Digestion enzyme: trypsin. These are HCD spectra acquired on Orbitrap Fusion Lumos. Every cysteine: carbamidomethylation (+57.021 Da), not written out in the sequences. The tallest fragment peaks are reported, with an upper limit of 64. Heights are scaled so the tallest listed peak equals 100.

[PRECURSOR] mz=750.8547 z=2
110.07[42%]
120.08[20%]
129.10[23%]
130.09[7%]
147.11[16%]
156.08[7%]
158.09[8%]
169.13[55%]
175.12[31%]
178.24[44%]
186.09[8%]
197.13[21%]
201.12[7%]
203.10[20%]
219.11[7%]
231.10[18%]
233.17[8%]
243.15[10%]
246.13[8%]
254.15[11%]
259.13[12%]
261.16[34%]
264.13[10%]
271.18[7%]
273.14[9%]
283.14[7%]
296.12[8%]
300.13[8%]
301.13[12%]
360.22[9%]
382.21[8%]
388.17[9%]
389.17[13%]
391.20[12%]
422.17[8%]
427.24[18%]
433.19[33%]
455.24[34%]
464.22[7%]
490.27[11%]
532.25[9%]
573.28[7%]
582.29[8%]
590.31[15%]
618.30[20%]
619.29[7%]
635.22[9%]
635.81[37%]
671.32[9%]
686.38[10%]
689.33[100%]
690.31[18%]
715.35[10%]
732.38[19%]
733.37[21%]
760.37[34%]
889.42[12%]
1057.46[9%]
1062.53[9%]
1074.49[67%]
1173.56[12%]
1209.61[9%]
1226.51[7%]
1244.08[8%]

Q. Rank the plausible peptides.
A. TEPVGQEAPGAGMEK (0.99)

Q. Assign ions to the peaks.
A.
y7: 689.33
y11: 1074.49
y13++: 635.81
y8: 760.37
y1-H2O: 129.10
a2: 203.10
b2: 231.10
y1: 147.11
y9: 889.42
y2-NH3: 259.13
y12: 1173.56
y11-NH3: 1057.46
y7-H2O: 671.32
internal PVGQEA: 582.29
internal GAG: 186.09
internal PVGQ: 382.21
y4: 464.22
y1-NH3: 130.09

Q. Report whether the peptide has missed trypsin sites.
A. No.

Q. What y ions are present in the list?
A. y1, y4, y7, y8, y9, y11, y12 and y13.

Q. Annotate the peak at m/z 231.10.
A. For m/z 231.10, the assignment is b2: the first 2 residues (TE), charge 1+.

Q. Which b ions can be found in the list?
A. b2.